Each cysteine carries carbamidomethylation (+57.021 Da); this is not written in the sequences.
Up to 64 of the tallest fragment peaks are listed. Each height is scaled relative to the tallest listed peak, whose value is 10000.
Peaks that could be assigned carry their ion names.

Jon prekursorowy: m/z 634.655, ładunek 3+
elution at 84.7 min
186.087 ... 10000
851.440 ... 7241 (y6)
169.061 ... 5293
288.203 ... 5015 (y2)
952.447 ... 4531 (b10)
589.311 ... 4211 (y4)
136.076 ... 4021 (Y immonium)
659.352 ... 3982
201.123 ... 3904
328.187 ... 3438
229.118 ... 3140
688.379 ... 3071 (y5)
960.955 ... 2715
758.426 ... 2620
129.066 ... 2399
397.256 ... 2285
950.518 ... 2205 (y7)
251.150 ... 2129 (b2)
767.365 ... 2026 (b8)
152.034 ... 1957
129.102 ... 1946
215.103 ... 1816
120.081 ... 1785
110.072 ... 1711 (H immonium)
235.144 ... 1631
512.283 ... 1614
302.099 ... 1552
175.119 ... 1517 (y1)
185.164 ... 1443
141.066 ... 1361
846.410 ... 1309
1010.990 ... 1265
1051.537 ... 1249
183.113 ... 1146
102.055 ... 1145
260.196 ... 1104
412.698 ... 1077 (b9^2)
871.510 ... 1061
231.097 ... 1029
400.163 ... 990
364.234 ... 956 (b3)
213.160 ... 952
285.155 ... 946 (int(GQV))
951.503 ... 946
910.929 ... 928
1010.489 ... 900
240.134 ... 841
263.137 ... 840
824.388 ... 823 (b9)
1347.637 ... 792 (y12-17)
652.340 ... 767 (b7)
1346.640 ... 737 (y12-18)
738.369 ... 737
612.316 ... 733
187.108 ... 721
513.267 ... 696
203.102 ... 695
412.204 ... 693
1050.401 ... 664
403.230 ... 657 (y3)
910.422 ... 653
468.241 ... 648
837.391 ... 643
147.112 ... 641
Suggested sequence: HLLSSGGDGQVYVWDLR
Confidence in the match: confident
Mods: none
Elemental formula: C85H128N24O26
Calculated monoisotopic mass: 1900.9432 Da
Bond coverage: 12 of 16
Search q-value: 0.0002
Order not shown by the fragments: H1-L2, S4-G7

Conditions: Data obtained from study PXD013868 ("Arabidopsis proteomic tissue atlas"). The sample is from Arabidopsis thaliana. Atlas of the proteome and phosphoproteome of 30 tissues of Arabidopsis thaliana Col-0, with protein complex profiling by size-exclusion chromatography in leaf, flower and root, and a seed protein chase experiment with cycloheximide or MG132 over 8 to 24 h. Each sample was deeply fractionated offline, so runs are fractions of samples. Conditions of this sample: strain: Columbia-0; genotype: wild type. Protease used: trypsin. Spectra were recorded on Q Exactive HF using HCD fragmentation.